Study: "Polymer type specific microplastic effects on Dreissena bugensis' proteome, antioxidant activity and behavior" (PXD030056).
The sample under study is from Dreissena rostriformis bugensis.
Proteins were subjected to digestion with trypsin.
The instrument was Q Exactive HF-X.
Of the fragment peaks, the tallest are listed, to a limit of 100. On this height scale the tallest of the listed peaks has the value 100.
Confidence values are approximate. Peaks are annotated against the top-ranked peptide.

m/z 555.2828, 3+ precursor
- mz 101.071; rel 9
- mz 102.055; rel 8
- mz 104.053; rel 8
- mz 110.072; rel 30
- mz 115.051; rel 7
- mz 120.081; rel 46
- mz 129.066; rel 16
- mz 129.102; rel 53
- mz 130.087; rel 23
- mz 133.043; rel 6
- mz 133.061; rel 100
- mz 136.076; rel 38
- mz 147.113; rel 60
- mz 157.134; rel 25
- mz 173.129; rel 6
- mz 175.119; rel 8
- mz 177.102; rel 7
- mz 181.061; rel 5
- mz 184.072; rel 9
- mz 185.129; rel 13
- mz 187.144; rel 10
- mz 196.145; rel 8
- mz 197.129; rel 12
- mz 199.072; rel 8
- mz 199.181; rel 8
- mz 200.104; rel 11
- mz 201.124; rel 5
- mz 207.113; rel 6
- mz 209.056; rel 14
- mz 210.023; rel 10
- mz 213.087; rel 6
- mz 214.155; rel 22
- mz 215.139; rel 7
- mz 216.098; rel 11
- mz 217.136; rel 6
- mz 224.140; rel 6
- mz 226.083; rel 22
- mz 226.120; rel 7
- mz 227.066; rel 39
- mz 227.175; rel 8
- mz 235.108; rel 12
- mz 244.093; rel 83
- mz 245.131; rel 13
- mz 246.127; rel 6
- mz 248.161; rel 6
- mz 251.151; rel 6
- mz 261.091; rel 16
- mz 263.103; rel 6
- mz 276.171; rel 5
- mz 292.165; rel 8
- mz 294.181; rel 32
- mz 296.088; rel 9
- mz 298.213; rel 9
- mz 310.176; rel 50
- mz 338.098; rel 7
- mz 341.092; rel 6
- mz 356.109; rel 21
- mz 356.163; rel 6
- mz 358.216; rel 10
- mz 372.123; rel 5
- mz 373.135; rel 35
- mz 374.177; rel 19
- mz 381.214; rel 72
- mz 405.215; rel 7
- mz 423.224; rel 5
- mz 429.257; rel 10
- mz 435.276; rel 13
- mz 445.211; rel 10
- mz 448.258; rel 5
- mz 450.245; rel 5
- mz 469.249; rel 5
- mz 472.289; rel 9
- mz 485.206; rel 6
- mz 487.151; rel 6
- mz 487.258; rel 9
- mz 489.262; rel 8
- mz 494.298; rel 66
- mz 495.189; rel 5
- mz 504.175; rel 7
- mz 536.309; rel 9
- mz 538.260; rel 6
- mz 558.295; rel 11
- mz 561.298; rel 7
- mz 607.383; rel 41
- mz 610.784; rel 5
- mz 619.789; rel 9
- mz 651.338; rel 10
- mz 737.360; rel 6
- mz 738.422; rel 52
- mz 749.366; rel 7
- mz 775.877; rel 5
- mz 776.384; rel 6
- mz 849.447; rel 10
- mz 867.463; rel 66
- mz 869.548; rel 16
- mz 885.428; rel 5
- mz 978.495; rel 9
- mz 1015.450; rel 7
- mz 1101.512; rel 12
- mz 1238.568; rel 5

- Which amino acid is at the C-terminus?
  Lysine (K).

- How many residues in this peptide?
  Number of residues: 14.

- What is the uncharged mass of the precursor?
  Computed: 1662.827 Da. Method: (m/z − 1.00728) × 3.

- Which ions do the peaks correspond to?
  * 147.113 = y1
* 294.181 = y2
* 423.224 = y3
* 536.309 = y4
* 651.338 = y5
* 885.428 = y7
* 1101.512 = y9
* 1238.568 = y10
* 619.789 = y10²⁺
* 775.877 = y13²⁺
* 185.129 = b2
* 129.102 = y1-H2O
* 130.087 = y1-NH3
* 276.171 = y2-H2O
* 405.215 = y3-H2O
* 610.784 = y10-H2O²⁺
* 157.134 = a2
* 450.245 = int. AQIH
* 101.071 = imm Q
* 102.055 = imm E
* 110.072 = imm H
* 120.081 = imm F
* 136.076 = imm Y
* 776.384 = y13²⁺ 13C

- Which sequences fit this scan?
  1) LAQIHSEAYDIEFK, 99%